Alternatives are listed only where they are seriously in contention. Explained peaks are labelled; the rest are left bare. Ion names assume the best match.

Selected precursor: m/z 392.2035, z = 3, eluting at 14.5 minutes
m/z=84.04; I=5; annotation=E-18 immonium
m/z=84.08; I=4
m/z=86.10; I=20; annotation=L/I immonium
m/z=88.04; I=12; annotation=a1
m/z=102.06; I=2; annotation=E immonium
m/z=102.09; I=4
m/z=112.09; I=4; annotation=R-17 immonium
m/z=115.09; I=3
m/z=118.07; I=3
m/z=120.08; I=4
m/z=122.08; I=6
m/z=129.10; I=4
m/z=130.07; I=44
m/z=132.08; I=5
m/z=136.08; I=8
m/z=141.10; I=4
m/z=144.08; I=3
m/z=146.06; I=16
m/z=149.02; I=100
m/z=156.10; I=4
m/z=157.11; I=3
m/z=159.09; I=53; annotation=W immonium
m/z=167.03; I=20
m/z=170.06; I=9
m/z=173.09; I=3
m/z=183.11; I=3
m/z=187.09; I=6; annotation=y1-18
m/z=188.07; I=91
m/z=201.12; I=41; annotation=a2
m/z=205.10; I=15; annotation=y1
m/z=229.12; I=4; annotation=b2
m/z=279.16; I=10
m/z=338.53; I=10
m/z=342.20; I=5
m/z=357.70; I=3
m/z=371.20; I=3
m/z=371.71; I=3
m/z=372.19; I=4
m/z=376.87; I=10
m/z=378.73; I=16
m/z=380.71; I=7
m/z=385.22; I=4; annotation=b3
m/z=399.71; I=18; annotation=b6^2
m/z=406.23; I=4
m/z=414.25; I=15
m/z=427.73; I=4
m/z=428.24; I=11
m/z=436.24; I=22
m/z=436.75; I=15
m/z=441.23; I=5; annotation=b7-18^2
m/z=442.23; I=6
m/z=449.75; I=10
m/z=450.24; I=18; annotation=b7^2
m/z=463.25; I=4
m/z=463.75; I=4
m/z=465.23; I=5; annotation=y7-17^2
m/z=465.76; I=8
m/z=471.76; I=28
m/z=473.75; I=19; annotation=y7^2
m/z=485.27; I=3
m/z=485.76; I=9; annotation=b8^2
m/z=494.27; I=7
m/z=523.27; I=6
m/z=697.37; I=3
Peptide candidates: {"DIRQERTAW": "very high"}
PTMs: none
Chemical formula: C50H79N17O16
Mass error: -0.3 ppm
Matched intensity: 30%
Bonds covered: 5 of 8
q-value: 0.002
Residues whose order the peaks leave open: D1-I2, Q4-R6

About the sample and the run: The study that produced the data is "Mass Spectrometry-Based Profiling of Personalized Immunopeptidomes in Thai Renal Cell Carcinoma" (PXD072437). The sample comes from Homo sapiens. Sample details: material: kidney tumour tissue; clinical group: renal cell carcinoma; extract: HLA class I immunopeptides (W6/32 immunoprecipitation); fraction: 1. Protease treatment was omitted before the peptides were measured. Run on Q Exactive HF.